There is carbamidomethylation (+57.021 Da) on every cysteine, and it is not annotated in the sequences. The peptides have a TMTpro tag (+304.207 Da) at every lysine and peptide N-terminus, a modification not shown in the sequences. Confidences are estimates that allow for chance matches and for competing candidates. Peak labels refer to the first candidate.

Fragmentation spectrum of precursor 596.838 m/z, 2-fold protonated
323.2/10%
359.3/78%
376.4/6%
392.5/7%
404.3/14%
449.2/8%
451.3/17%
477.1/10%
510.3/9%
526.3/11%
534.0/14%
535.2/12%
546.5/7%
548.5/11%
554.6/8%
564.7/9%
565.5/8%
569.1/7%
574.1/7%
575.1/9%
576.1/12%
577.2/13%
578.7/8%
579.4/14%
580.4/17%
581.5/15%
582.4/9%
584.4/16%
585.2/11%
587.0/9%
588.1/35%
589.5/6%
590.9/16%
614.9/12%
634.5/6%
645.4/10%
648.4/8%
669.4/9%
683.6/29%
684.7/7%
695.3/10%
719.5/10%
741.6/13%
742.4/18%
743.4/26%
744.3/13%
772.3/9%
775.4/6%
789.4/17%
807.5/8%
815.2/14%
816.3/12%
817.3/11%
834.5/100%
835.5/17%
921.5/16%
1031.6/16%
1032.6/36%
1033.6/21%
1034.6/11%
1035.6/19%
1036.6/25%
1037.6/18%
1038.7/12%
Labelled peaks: 834.5 b5; 359.3 y3; 588.1 prec-H2O²⁺; 789.4 y7; 835.5 b5 isotope; 921.5 b6; 404.3 b1; 719.5 b4; 648.4 b3; 376.4 a1
Plausible peptides:
1. VMLADSPR, probability 0.95
Chemical formula: C45[13C]7H90N12[15N]2O15S | Monoisotopic mass: 1191.6606 Da | Intensity explained: 31% | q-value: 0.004 | Protein match: RNA-binding protein 45 (Rbm45, Q8CFD1) | Position in protein: 459-466 | Protein's organism: Rattus norvegicus | Observed mass: 1191.661 Da

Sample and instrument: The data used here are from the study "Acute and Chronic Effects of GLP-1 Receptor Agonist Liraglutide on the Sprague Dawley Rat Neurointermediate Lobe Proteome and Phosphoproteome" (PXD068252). Organism(s): Rattus norvegicus. Conditions of this sample: material: neurointermediate lobe of pituitary; strain: Sprague Dawley; fraction: 10. The digest was prepared with trypsin. For these measurements the instrument was Orbitrap Fusion Lumos and fragmentation was done by CID. The fragment scans are low resolution (about ±0.5 m/z).